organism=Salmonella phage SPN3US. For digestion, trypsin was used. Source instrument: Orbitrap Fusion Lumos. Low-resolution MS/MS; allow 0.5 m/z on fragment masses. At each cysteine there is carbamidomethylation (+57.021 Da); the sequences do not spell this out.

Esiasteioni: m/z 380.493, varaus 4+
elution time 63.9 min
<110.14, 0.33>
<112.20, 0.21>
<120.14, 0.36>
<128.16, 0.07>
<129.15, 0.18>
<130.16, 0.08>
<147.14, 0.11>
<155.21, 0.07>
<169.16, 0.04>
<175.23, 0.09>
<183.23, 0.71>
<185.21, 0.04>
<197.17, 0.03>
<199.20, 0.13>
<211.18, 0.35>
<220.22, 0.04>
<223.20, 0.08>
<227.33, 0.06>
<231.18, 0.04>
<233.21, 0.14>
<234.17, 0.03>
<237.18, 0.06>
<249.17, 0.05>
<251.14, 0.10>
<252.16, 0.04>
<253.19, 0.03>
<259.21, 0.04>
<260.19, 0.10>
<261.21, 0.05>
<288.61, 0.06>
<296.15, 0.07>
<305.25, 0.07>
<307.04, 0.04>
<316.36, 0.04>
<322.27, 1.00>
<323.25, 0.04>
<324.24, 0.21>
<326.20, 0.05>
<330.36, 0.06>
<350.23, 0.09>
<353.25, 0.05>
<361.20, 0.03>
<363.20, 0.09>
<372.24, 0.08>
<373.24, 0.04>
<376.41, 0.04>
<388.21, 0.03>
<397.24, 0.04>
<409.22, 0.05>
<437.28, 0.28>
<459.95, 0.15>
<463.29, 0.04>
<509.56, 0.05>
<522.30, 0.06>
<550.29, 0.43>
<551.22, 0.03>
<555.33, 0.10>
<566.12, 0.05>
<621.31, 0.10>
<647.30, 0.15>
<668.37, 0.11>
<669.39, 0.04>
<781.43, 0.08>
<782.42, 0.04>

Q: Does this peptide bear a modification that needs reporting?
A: No, nothing to report.

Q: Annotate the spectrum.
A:
  147.14 y1 +K
  260.19 y2 +I
  397.24 y3 +H
  199.20 y3^2
  555.33 y5 +GT
  668.37 y6 +L
  781.43 y7 +L
  459.95 y8^2 +H
  322.27 b8^3
  129.15 y1-18
  372.24 b3-17
  621.31 b11-18^2
  110.14 immonium H
  120.14 immonium F
  669.39 y6 13C
  782.42 y7 13C

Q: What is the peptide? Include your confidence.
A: KFIIVHLLGTHIK (0.99)

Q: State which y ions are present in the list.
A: y1, y2, y3, y5, y6, y7 and y8.

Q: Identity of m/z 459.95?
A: mz=459.95; ion=y8^2; description=the last 8 residues (HLLGTHIK), charge 2+